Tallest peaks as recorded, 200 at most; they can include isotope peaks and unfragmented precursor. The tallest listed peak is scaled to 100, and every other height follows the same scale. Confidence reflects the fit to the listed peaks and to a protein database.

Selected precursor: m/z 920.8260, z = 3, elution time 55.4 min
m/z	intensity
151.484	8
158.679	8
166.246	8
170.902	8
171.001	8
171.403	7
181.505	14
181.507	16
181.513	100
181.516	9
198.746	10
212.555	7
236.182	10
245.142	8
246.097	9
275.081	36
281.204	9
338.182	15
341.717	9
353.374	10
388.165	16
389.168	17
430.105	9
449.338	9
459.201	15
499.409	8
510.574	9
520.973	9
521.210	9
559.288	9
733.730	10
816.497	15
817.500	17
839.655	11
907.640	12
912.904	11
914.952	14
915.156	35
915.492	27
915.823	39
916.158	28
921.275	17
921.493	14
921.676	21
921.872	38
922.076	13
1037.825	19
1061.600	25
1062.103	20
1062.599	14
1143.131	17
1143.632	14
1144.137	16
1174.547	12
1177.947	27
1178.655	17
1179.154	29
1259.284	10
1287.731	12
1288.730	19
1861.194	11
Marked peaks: y7 = 816.497 | y12 = 1287.731 | b2 +NC[+57.0215] = 275.081 | b3 +I = 388.165 | b4 +A = 459.201 | y21-NH3++ = 1061.600 | y22-NH3++ = 1143.131 | precursor-NH3+++ = 915.156 | precursor-NH3+++ M+1 = 915.492 | precursor-NH3+++ M+2 = 915.823 | precursor-NH3+++ M+3 = 916.158 | y21-NH3++ M+1 = 1062.103 | y21-NH3++ M+2 = 1062.599 | y22-NH3++ M+1 = 1143.632 | y22-NH3++ M+2 = 1144.137 | y12 M+1 = 1288.730
First choice: NC[+57.0215]IAYGPGLLAETISGVEVPFIIQAK
Confidence: 60%

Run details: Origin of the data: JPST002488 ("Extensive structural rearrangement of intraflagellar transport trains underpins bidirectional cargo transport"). The sample material stems from Chlamydomonas reinhardtii. Sample details: strain: CC-4422 (dhc1b-3, mt+); genotype: dhc1b-3 temperature-sensitive dynein-2 heavy chain mutant; material: cilia; treatment: 34 °C for 10 hours, in situ DSSO cross-linking; medium: Tris-acetate-phosphate (TAP); extract: DSSO cross-linked peptides, size exclusion chromatography fraction; fraction: SEC A4. Digestion was done with trypsin. Measured on Orbitrap Eclipse.